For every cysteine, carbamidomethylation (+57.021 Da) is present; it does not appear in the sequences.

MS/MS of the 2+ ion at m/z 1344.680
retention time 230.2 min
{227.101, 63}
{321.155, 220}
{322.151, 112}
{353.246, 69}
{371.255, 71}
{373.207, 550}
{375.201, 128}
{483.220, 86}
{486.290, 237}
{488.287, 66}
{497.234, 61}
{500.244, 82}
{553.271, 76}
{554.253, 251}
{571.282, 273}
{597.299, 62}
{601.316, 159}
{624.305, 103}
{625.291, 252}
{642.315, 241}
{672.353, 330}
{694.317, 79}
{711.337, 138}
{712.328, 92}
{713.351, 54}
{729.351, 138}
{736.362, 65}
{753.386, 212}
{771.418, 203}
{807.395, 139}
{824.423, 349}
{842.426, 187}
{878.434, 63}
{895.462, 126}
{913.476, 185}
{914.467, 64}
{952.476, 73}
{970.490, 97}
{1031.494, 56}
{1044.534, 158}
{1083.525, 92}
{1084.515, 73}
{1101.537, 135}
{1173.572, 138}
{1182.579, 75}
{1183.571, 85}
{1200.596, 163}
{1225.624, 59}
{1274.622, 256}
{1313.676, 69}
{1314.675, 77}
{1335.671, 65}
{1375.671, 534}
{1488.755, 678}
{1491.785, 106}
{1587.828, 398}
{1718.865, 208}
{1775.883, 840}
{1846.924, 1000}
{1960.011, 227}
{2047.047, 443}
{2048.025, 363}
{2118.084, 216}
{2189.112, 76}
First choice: SGLQNAASIAGMVLTTECIVADLPEK (99%)
Mods: only the fixed ones; Theoretical neutral mass: 2687.3510 Da; Bond coverage: 18 of 25
Fragment ions: y17 = 1846.92, y16 = 1775.88, y13 = 1488.76, y3 = 373.21, y12 = 1375.67, y19 = 2047.05, y14 = 1587.83, b9-H2O = 824.42, y6 = 672.35, b6 = 571.28, y11 = 1274.62, b7-NH3 = 625.29, b6-NH3 = 554.25, b7 = 642.32, y4 = 486.29, y18 = 1960.01, y20 = 2118.08, y15 = 1718.87, y7 = 771.42, b9 = 842.43, b10 = 913.48, b13 = 1200.60, y5 = 601.32, y9 = 1044.53, b8-H2O = 711.34, y10 = 1173.57, b8 = 729.35, b12 = 1101.54, b10-H2O = 895.46, b7-H2O = 624.31, b11 = 970.49, b12-H2O = 1083.53, b8-NH3 = 712.33, b5-NH3 = 483.22, b13-NH3 = 1183.57, b5 = 500.24, b14 iso1 = 1314.68, b6-H2O = 553.27, y21 = 2189.11, b13-H2O = 1182.58, b11-H2O = 952.48, b12-NH3 = 1084.52, b14 = 1313.68, y13-NH3²⁺ = 736.36, p-H2O²⁺ = 1335.67, PE internal = 227.10

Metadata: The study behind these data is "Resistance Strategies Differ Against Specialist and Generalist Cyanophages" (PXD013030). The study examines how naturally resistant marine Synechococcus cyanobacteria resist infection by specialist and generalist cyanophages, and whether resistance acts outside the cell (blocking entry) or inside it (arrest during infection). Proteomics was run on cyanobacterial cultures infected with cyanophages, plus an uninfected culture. Sample conditions: organism: Synechococcus; treatment: cyanophage infection. Cleavage enzyme: trypsin. Precursors were fragmented using HCD; instrument: Q Exactive.